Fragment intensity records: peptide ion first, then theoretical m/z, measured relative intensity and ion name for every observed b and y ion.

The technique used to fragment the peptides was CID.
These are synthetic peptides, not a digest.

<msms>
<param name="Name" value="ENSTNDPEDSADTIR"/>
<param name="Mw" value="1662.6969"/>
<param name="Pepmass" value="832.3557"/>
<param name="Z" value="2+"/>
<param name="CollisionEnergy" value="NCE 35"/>
<mass_to_charge>1003.469 1118.496 662.347 661.242 777.374 710.813 504.278 1232.539 389.251 575.315 1002.365 667.297 1275.461 1333.587 288.203 1489.593 331.125 767.834 887.338 1420.619 502.238 546.215 758.295 906.416 1089.397 1160.434 616.773 1376.508</mass_to_charge>
<rel_int>100 24 22 15 15 13 12 12 9 7 7 6 5 5 4 4 3 3 3 3 2 2 2 2 2 2 1 1</rel_int>
<ion>"y9" "y10" "y6" "b6" "y7" "y13(2+)" "y4" "y11" "y3" "y5" "b9" "y12(2+)" "b12" "y12" "y2" "b14" "b3" "y14(2+)" "b8" "y13" "y9(2+)" "b5" "b7" "y8" "b10" "b11" "y11(2+)" "b13"</ion>
</msms>

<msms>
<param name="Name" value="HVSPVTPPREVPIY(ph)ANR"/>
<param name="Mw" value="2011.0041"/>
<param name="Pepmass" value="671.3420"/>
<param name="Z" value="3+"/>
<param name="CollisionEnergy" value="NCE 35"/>
<mass_to_charge>888.446 844.930 937.980 813.365 237.135 696.345 600.330 796.403 746.869 550.796 324.167 603.229 647.819 912.434 407.186 621.336 648.857 919.453</mass_to_charge>
<rel_int>100 31 12 10 9 9 7 7 4 3 2 2 2 2 1 1 1 1</rel_int>
<ion>"y15(2+)" "y14(2+)" "y16(2+)" "y6" "b2" "y11(2+)" "b11(2+)" "y13(2+)" "y12(2+)" "b10(2+)" "b3" "y4" "y10(2+)" "y7" "y6(2+)" "b6" "b12(2+)" "b16(2+)"</ion>
</msms>

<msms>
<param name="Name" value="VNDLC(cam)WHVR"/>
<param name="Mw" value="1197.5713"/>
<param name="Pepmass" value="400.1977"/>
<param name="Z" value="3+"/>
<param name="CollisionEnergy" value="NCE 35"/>
<mass_to_charge>493.237 550.259 379.182 435.724 214.119 329.146 299.166 175.119 274.187 411.246 463.203 597.326 757.356</mass_to_charge>
<rel_int>100 91 25 16 15 6 4 2 2 2 2 2 2</rel_int>
<ion>"y7(2+)" "y8(2+)" "y5(2+)" "y6(2+)" "b2" "b3" "y4(2+)" "y1" "y2" "y3" "b7(2+)" "y4" "y5"</ion>
</msms>

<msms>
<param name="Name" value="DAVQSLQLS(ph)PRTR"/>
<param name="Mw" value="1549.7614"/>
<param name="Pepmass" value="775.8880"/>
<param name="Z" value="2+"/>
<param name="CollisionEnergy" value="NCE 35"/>
<mass_to_charge>529.320 718.375 696.319 525.776 682.856 742.373 809.403 855.457 614.314 937.461 276.167 414.198 501.230 432.268 1050.546 286.140 1137.578 469.234 1119.508 1265.636 569.292 1275.609 1376.657 405.205 638.308 688.832 1022.455</mass_to_charge>
<rel_int>100 64 45 28 17 10 10 10 9 9 7 7 7 6 6 5 5 4 4 3 2 2 2 1 1 1 1</rel_int>
<ion>"y4" "y12(2+)" "y5" "y8(2+)" "y11(2+)" "b7" "y6" "b8" "b6" "y7" "y2" "b4" "b5" "y3" "y8" "b3" "y9" "y7(2+)" "b10" "y10" "y9(2+)" "b11" "b12" "y6(2+)" "b11(2+)" "b12(2+)" "b9"</ion>
</msms>

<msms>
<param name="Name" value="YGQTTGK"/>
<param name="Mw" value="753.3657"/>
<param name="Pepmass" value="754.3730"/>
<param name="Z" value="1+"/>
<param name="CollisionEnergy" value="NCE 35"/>
<mass_to_charge>406.230 305.182 591.310 349.151 534.288 608.267 551.246 450.198 221.092</mass_to_charge>
<rel_int>100 76 66 45 40 39 29 22 7</rel_int>
<ion>"y4" "y3" "y6" "b3" "y5" "b6" "b5" "b4" "b2"</ion>
</msms>

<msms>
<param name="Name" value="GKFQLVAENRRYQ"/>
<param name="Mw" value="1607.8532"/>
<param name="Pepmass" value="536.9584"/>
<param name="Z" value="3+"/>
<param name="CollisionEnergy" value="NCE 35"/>
<mass_to_charge>712.376 638.841 368.696 518.270 574.335 186.124 731.899 333.192 468.736 494.267 873.483</mass_to_charge>
<rel_int>100 14 8 8 7 4 3 2 2 2 1</rel_int>
<ion>"y11(2+)" "y10(2+)" "y5(2+)" "y8(2+)" "b5" "b2" "b12(2+)" "b3" "y7(2+)" "b9(2+)" "b8"</ion>
</msms>

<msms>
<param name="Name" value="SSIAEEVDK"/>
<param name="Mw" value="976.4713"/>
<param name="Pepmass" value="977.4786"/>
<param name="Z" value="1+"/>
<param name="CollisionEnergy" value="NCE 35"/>
<mass_to_charge>690.330 490.251 617.278 831.373 716.346 619.293 803.415 361.208 488.235 890.447 359.193 288.155</mass_to_charge>
<rel_int>100 82 77 67 64 60 60 45 18 10 8 2</rel_int>
<ion>"y6" "y4" "b6" "b8" "b7" "y5" "y7" "y3" "b5" "y8" "b4" "b3"</ion>
</msms>

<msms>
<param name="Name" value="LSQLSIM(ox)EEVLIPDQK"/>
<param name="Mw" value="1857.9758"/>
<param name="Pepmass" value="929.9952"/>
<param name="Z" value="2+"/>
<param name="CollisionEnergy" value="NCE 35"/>
<mass_to_charge>487.251 1372.739 1259.655 600.335 713.419 1146.571 1217.608 1417.724 275.171 390.198 812.488 1070.573 1330.692 941.530 1047.503</mass_to_charge>
<rel_int>100 52 17 15 9 6 5 4 3 2 2 2 2 1 1</rel_int>
<ion>"y4" "b12" "b11" "y5" "y6" "b10" "y10" "y12" "y2" "y3" "y7" "y9" "y11" "y8" "b9"</ion>
</msms>

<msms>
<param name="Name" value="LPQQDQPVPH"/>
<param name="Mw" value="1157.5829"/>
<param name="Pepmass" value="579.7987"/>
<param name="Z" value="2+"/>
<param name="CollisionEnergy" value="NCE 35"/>
<mass_to_charge>906.468 253.130 523.257 449.251 710.347 692.336 474.730 820.395 467.261 948.453 211.144 339.203 1003.521</mass_to_charge>
<rel_int>100 69 64 22 20 11 10 8 6 6 2 2 2</rel_int>
<ion>"b8" "y2" "y9(2+)" "y4" "b6" "y6" "y8(2+)" "y7" "b4" "y8" "b2" "b3" "b9"</ion>
</msms>

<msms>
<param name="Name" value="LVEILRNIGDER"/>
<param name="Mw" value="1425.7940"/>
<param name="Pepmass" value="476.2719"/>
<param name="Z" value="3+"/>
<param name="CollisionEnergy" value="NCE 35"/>
<mass_to_charge>607.828 304.162 213.160 657.362 543.307 362.739 430.223 486.765 419.188 342.202 455.286 562.327 703.337 175.119 419.761 568.370 838.515</mass_to_charge>
<rel_int>100 13 9 8 6 4 4 4 3 2 2 2 2 1 1 1 1</rel_int>
<ion>"y10(2+)" "y2" "b2" "y11(2+)" "y9(2+)" "b6(2+)" "y7(2+)" "y8(2+)" "y3" "b3" "b4" "b10(2+)" "y6" "y1" "b7(2+)" "b5" "b7"</ion>
</msms>